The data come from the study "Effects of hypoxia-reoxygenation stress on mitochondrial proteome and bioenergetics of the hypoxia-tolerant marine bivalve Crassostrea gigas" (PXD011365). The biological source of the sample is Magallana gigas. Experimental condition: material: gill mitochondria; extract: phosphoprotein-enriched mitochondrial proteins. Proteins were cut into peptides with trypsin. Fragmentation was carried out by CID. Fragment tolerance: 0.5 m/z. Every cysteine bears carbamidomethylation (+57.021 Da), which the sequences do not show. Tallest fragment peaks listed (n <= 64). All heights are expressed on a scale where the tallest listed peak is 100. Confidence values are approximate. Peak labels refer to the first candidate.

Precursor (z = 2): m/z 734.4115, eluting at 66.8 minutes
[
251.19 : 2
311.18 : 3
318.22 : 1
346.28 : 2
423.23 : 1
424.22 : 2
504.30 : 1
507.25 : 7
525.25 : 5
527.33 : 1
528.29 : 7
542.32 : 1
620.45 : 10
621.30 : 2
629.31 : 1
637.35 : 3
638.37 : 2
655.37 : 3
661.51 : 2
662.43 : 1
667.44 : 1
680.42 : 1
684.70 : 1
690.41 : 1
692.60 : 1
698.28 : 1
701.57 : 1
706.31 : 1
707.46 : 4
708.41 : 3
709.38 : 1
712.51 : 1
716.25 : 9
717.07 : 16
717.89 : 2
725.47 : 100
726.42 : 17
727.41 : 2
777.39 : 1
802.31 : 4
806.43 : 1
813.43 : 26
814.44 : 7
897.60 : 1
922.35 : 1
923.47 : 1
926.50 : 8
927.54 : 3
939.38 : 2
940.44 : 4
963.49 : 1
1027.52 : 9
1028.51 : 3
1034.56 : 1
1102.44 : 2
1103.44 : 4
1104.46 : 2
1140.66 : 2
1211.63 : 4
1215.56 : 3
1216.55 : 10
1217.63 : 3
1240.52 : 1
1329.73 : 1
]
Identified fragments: 528.29: y5; 726.42: y7 +PT; 813.43: y8 +S; 926.50: y9 +L; 1027.52: y10 +T; 1211.63: y12 +AL; 655.37: b6; 940.44: b9 +SPT; 311.18: b3-NH3; 525.25: b5-NH3; 637.35: b6-H2O; 725.47: p-H2O^2; 727.41: y7 13C; 814.44: y8 13C; 927.54: y9 13C; 1028.51: y10 13C
Putative IDs:
* QQALTLSPTPINGK (99%)
Formula: C64H110N18O21; Theoretical neutral mass: 1466.8093 Da; Precursor error: -0.6 ppm; Share of listed intensity explained: 62%; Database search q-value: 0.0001; Order not fixed by the main ion series: A3-L4, P8-T9, P10-K14